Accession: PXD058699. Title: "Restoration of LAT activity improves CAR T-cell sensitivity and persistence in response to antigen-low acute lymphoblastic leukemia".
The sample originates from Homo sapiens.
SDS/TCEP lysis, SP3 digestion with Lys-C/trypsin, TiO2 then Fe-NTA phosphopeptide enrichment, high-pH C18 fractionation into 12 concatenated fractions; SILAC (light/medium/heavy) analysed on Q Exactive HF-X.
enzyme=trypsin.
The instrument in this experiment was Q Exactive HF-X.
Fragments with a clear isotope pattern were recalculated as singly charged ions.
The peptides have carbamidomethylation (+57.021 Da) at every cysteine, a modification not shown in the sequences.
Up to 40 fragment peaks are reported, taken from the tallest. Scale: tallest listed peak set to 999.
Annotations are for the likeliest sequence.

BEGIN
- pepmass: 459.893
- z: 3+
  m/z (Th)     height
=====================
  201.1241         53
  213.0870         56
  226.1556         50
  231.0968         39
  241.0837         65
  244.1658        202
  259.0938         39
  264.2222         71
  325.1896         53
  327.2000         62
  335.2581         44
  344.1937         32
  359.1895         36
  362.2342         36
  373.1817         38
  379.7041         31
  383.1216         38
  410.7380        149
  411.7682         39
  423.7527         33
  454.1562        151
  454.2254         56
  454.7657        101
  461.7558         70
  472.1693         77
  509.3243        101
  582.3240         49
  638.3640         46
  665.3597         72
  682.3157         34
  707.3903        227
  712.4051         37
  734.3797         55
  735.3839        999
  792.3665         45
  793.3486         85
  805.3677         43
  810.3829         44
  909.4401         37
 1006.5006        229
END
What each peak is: 226.1556 -> y2-H2O; 231.0968 -> a2; 241.0837 -> b2-H2O; 244.1658 -> y2; 259.0938 -> b2; 325.1896 -> int(PVQ); 327.2000 -> y3-H3PO4; 454.2254 -> precursor-NH3(3+); 454.7657 -> y8-H3PO4(2+); 582.3240 -> int(PVQEK); 682.3157 -> y5; 712.4051 -> y6-H3PO4; 792.3665 -> y6-H2O; 793.3486 -> y6-NH3; 810.3829 -> y6; 909.4401 -> y7; 1006.5006 -> y8
Plausible peptides: {"EEIPVQEKT[Phospho]PK": 0.99}
Modified residues: phosphorylation on T9
Elemental formula: C57H97N14O23P
Monoisotopic mass: 1376.6589 Da
Bond coverage: 6 of 10
From protein: RAD51-associated protein 1 (RAD51AP1, Q96B01)